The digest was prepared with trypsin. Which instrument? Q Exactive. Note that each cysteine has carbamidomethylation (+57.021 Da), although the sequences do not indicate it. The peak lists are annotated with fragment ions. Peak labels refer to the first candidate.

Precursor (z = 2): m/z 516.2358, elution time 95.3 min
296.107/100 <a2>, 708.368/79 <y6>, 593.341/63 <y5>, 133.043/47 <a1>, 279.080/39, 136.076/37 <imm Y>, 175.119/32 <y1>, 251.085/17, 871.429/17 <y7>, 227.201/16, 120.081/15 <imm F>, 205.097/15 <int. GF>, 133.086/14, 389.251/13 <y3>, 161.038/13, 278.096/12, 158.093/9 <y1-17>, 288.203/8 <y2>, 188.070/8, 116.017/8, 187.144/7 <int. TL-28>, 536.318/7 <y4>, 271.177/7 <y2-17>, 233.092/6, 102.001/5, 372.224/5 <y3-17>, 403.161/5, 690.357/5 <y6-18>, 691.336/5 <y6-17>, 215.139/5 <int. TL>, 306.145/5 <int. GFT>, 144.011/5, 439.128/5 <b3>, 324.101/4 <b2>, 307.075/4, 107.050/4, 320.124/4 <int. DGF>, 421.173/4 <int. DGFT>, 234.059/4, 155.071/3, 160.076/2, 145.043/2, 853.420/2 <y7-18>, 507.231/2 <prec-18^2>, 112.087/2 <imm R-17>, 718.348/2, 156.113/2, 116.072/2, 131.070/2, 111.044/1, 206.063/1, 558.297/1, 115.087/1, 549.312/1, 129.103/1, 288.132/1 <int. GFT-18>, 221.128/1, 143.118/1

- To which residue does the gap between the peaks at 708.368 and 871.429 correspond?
  The gap equals 163.061 and corresponds to tyrosine (Y), which has a residue mass of 163.063.

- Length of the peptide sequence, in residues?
  Length: 8 residues.

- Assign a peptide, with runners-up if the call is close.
  CYDGFTLR (prob. 99%)

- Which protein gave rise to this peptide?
  Complement factor B (CFB, A0A8C0RS56), residues 161 to 168.

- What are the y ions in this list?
  y1, y2, y3, y4, y5, y6 and y7.